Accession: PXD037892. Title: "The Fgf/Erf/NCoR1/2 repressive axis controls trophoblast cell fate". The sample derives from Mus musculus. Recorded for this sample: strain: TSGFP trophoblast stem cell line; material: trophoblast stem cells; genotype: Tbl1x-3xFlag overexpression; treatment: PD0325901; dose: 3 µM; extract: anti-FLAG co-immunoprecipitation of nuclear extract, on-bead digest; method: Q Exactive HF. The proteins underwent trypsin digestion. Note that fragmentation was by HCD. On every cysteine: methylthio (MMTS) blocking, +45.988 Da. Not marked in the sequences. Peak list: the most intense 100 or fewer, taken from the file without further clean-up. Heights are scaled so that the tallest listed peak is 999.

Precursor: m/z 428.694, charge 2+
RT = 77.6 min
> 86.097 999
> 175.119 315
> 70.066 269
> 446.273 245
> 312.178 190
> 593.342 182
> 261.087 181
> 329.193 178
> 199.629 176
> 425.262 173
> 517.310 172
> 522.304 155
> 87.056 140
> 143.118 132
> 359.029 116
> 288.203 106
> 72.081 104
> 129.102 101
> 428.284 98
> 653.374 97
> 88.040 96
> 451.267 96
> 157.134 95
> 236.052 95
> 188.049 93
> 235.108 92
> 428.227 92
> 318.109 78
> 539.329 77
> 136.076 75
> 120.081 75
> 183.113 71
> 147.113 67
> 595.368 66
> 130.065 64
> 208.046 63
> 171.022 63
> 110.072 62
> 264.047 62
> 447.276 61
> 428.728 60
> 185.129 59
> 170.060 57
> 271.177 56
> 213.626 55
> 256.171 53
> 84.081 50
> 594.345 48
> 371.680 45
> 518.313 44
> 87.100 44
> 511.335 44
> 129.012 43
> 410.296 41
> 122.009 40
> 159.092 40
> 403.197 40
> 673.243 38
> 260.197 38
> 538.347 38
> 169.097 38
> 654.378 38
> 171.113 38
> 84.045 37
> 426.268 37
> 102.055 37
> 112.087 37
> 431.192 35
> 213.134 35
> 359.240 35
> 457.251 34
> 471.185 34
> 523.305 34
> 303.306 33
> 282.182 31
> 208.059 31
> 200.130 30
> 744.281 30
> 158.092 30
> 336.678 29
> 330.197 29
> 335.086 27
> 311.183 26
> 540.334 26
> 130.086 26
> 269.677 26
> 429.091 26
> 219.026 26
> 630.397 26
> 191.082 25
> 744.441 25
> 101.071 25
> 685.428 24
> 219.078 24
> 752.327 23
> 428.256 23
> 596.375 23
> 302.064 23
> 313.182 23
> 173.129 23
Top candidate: NCAAYLR
Est. probability: 99%
Mods: only the fixed ones
Calculated monoisotopic mass: 855.3731 Da
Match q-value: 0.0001
Source protein: Myosin-9 (Myh9, Q8VDD5)
Position in protein: 815-821
Precursor neutral mass: 855.373 Da
Order taken from the database: N1-C2
Marked peaks: 86.097: Imm-L/I, 175.119: y1+, 593.342: y5+, 522.304: y4+, 87.056: a1+, 288.203: y2+, 451.267: y3+, 236.052: a2+, 136.076: Imm-Y, 264.047: b2+, 271.177: y2-NH3+, 594.345: y5+ isotope, 87.100: Imm-L/I isotope, 112.087: Imm-R-NH3, 523.305: y4+ isotope, 158.092: y1-NH3+, 335.086: b3+
Probable co-eluting peptide: RATPINLASAIR (3+), giving 329.193: b3+, 359.240: y3+, 446.273: y4+, 517.310: y5+, 539.329: b5+, 630.397: y6+, 653.374: b6+, 744.441: y7+